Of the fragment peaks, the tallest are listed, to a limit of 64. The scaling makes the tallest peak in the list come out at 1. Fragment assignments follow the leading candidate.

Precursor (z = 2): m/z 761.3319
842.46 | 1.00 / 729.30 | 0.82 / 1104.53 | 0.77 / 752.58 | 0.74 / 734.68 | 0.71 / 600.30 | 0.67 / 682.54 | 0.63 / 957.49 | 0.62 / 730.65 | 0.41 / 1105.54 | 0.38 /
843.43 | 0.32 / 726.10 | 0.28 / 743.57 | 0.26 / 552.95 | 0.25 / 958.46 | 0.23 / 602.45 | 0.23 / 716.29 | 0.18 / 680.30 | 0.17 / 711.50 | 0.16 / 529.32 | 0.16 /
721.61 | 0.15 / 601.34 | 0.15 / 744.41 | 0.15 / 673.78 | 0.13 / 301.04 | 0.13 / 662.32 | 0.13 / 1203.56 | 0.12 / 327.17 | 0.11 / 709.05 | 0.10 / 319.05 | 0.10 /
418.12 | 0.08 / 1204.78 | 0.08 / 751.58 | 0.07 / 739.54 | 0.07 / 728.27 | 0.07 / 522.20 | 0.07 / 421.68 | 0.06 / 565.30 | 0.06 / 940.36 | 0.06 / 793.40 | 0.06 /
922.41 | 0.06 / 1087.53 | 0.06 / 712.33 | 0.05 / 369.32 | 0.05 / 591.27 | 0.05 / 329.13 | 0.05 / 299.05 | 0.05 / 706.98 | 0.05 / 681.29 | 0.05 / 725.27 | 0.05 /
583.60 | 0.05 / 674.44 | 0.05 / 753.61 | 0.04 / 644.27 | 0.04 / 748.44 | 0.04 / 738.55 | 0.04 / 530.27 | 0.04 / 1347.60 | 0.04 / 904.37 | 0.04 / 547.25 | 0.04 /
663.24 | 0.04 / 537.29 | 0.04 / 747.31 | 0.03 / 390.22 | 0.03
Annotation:
y2: 369.32
y3: 529.32
y4: 600.30
y5: 729.30
y6: 842.46
y6²⁺: 421.68
y7: 957.49
y8: 1104.53
y8²⁺: 552.95
y9: 1203.56
y9²⁺: 602.45
y10²⁺: 682.54
y11²⁺: 726.10
b3: 319.05
b4: 418.12
b5: 565.30
b6: 680.30
b7: 793.40
b8: 922.41
b11: 1347.60
y7-NH3: 940.36
y8-NH3: 1087.53
b3-H2O: 301.04
b5-H2O: 547.25
b6-H2O: 662.32
b8-H2O: 904.37
a4: 390.22
a5: 537.29
parent-H2O²⁺: 752.58
y3 13C: 530.27
y4 13C: 601.34
b6-H2O 13C: 663.24
b6 13C: 681.29
y6 13C: 843.43
y7 13C: 958.46
y8 13C: 1105.54
Peptide call: ASC[Carbamidomethyl]VFDIEAC[Carbamidomethyl]H[Carbamidomethyl]R (prob. 90%)
Modified residues: carbamidomethylation on C3, carbamidomethylation on C10 and carbamidomethylation on H11
Calculated mass: 1520.6500 Da
Precursor mass error: -0.5 ppm
Explained intensity: 72%
Cleavages seen: 11 of 11
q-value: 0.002
Protein match: PDZ domain-containing protein 8 (Pdzd8, B9EJ80)
Protein's organism: Mus musculus

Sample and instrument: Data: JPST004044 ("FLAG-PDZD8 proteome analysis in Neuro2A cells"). The specimen is from Mus musculus. Conditions of this sample: strain: Neuro2A; material: cells; extract: FLAG immunoprecipitate. Proteins were subjected to digestion with trypsin. The peptides were measured on LTQ Orbitrap. MS2 resolution: low (0.5 m/z tolerance).